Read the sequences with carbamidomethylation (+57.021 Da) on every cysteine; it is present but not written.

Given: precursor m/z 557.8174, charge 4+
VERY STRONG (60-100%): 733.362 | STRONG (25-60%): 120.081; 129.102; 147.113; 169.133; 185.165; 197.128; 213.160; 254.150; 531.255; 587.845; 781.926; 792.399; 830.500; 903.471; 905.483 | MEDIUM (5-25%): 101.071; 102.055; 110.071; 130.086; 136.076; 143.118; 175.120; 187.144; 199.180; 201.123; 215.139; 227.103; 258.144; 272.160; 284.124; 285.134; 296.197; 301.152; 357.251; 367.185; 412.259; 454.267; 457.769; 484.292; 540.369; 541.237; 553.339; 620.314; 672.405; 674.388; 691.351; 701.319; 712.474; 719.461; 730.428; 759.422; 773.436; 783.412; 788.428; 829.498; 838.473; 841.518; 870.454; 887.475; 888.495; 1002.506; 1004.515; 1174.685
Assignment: SGIPVVIGETTPETKPVFTKK
Match confidence: highly likely, 90%
Could also be: none in contention
Mass error: -2.6 ppm
Intensity explained: 21%
Bond coverage: 6 of 20
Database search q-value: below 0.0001
Measured neutral mass: 2227.240 Da
Order not fixed by the main ion series: S1-I3, P4-V5, G8-T11, P12-K20
Annotation:
  147.113 y1+ +K
  1174.685 y10+
  587.845 y10++
  781.926 y14++
  838.473 y15++ +I
  258.144 b3+ +SGI
  454.267 b5+ +PV
  553.339 b6+ +V
  129.102 y1-H2O+
  130.086 y1-NH3+
  102.055 imm. E
  120.081 imm. F

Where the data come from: The digest was prepared with trypsin. Peptides were fragmented with HCD and the spectra were recorded on Orbitrap Exploris 480.